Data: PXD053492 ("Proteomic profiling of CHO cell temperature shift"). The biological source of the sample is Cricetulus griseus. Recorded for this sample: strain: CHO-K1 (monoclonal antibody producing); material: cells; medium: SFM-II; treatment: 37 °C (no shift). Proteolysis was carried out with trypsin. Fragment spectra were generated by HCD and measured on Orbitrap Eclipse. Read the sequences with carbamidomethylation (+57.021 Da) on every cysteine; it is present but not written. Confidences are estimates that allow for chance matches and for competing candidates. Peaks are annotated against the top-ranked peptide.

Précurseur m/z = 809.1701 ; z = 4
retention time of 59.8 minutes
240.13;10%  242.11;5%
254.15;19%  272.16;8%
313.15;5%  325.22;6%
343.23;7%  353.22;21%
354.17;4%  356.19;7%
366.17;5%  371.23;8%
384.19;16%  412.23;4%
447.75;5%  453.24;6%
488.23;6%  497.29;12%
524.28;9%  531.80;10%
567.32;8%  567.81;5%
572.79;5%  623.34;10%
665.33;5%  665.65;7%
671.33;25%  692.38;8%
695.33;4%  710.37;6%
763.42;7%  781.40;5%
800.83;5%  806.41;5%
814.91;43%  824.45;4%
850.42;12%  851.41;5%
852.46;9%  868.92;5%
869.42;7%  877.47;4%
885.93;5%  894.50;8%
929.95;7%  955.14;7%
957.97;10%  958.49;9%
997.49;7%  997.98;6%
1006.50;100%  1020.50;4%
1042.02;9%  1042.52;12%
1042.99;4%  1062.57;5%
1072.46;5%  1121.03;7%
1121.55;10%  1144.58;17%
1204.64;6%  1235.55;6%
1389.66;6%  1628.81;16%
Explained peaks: 453.24 = y7(2+), 1144.58 = y10 +PAA, 572.79 = y10(2+), 1389.66 = y13 +SSA, 695.33 = y13(2+), 1628.81 = y16 +PAA, 814.91 = y16(2+), 850.42 = y17(2+) +A, 885.93 = y18(2+) +A, 957.97 = y20(2+) +GS, 1006.50 = y21(2+) +P, 671.33 = y21(3+), 1042.02 = y22(2+) +A, 1121.03 = y24(2+) +SA, 955.14 = y32(3+), 272.16 = b3 +LAS, 371.23 = b4 +V, 894.50 = b11, 958.49 = y8-H2O, 997.49 = y21-H2O(2+), 997.98 = y21-NH3(2+), 254.15 = b3-H2O, 353.22 = b4-H2O, 1062.57 = b13-H2O, 343.23 = a4, 240.13 = int AAP, 242.11 = int PGS, 313.15 = int APGS, 354.17 = int PAGGA, 384.19 = int PGSAA, 1042.52 = y22(2+) iso1
Candidates, best first: {"LASVPAGGAVAVSAAPGSAAPAASSAPAAEEKKDEK": 0.90}
Modified residues: none
Molecular formula: C138H229N39O50
Monoisotopic mass: 3232.6575 Da
Intensity explained: 66%
Neutral mass: 3232.651 Da